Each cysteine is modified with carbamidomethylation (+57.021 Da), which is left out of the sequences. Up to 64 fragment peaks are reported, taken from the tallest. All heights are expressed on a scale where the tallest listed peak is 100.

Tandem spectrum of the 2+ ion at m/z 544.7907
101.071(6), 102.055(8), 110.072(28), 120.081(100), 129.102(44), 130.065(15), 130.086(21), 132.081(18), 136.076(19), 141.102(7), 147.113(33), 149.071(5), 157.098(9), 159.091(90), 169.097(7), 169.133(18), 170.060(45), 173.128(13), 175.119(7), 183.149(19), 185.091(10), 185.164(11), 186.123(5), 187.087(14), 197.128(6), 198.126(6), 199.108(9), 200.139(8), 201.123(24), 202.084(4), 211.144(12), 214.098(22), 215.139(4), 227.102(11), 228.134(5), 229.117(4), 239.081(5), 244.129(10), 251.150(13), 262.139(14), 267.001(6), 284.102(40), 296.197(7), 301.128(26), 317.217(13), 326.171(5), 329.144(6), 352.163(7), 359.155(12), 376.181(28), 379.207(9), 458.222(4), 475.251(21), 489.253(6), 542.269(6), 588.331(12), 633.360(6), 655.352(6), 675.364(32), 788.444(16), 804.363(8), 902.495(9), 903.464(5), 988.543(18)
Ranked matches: {"WNISIVNDK": 0.99}
Formula: C49H77N13O15
Error: +0.6 ppm
Bond coverage: 8 of 8
Observed mass: 1087.567 Da
Residues whose order the peaks leave open: none
Fragment annotation: {"y1": 147.11, "y2": 262.14, "y3": 376.18, "y4": 475.25, "y5": 588.33, "y6": 675.36, "y7": 788.44, "y8": 902.50, "b2": 301.13, "y1-H2O": 129.10, "y1-NH3": 130.09, "y2-H2O": 244.13, "y3-NH3": 359.16, "y4-NH3": 458.22, "b2-NH3": 284.10, "internal-VND": 329.14, "imm. W": 159.09}

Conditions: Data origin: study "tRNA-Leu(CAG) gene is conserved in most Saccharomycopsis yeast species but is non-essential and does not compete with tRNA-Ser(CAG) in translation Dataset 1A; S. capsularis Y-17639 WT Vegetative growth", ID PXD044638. This sample is of Saccharomycopsis capsularis origin. Sample conditions: strain: NRRL Y-17639; genotype: wild type; material: cells; medium: YPD agar; time: vegetative growth, 3 days. Proteolytic enzyme: trypsin. Run on Q Exactive. Fragment peaks have been charge-reduced to 1+ wherever their charge could be determined.